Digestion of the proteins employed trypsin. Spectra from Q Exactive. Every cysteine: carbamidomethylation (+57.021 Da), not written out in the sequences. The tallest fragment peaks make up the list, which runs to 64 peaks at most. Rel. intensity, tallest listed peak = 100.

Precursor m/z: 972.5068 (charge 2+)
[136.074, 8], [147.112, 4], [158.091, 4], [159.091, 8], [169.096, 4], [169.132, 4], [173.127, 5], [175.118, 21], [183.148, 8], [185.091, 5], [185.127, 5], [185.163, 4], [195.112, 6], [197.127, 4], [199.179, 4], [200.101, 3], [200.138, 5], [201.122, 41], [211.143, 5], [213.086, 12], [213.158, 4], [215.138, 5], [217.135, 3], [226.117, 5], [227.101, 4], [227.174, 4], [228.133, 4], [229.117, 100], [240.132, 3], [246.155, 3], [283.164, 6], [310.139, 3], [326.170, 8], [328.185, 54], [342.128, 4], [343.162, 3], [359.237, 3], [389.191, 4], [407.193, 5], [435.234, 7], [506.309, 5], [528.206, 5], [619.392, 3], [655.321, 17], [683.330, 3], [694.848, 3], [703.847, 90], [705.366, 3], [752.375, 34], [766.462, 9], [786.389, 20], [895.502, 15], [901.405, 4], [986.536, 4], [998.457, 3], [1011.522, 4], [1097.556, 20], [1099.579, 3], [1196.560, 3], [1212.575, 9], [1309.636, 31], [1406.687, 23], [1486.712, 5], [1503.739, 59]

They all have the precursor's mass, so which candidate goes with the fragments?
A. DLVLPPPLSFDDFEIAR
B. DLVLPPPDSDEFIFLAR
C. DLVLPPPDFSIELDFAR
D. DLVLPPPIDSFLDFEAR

B fits best. b and y ions matched to peaks: 12 for A, 17 for B, 12 for C and 11 for D.

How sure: secure
Ions assigned:
158.091: y1-NH3
175.118: y1
183.148: internal LP-CO
185.091: internal PD-CO
185.127: internal LA
185.163: internal LV-CO
195.112: internal PP
201.122: a2
211.143: internal LP
213.086: internal PD
213.158: internal LV
229.117: b2
246.155: y2
310.139: internal PPD
328.185: b3
359.237: y3
407.193: internal PPPD
506.309: y4
619.392: y5
655.321: y11++
694.848: y12-H2O++
703.847: y12++
752.375: y13++
766.462: y6
895.502: y7
1097.556: y9
1212.575: y10
1309.636: y11
1406.687: y12
1486.712: y13-NH3
1503.739: y13